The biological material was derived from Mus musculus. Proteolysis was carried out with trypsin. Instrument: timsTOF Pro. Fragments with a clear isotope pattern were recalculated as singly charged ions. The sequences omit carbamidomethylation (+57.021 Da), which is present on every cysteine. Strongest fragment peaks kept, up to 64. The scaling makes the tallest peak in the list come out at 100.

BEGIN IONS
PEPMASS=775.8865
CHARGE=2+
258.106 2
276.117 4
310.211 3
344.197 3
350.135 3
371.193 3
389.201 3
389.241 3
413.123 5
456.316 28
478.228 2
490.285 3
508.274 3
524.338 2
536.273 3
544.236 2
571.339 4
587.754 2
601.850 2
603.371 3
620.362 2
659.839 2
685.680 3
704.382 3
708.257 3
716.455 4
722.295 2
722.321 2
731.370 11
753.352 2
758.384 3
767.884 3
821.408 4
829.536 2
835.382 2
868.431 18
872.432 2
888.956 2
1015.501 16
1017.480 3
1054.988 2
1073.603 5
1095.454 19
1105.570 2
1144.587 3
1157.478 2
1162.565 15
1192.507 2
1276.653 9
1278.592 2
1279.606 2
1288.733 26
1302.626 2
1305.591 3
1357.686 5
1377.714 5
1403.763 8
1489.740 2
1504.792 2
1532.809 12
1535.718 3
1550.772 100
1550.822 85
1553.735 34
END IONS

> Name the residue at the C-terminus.
K, that is, lysine.

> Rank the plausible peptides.
SSTIFFHCDPLVK
Match confidence: near certain

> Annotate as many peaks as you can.
456.32	y4
571.34	y5 +D
731.37	y6 +C
868.43	y7 +H
1015.50	y8 +F
1162.57	y9 +F
276.12	b3 +SST
389.20	b4 +I
536.27	b5 +F
1095.45	b9
1192.51	b10 +P
1305.59	b11 +L
258.11	b3-H2O
371.19	b4-H2O
587.75	b10-H2O 2+
508.27	a5
1550.77	precursor
310.21	PLV internal
413.12	HCD internal

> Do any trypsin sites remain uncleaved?
No missed sites.